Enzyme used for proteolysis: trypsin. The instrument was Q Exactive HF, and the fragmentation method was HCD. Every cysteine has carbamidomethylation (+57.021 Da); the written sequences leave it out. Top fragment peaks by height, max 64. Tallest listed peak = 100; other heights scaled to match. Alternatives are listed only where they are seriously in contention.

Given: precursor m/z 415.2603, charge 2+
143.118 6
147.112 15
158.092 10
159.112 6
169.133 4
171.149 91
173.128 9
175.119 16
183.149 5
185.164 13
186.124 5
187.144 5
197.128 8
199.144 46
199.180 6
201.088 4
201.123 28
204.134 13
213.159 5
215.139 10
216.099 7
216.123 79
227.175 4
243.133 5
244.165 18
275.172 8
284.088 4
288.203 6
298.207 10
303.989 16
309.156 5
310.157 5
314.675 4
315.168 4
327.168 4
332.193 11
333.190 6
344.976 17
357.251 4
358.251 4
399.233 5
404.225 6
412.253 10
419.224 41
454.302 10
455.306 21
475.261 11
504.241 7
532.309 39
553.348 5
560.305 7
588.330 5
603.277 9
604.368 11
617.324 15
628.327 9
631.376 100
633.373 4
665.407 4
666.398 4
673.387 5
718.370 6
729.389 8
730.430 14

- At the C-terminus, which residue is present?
  It is lysine (K).

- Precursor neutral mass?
  Taking the proton mass 1.00728 off the m/z and then multiplying by 2 gives 828.506 Da.

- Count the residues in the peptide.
  Number of residues: 9.

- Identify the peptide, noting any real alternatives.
  VVVISGAGK
Confidence in the match: 99%
Alternatives: none found

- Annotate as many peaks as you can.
  147.112 is y1, 204.134 is y2, 275.172 is y3, 332.193 is y4, 419.224 is y5, 532.309 is y6, 631.376 is y7, 199.144 is b2, 186.124 is y2-18, 315.168 is y4-17, 171.149 is a2, 173.128 is int IS-28, 185.164 is int VI-28, 201.123 is int IS, 213.159 is int VI, 216.099 is int SGA

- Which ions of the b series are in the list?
  b2.

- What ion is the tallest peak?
  m/z 631.376 is assigned as y7, that is, the last 7 residues (VISGAGK), charge 1+.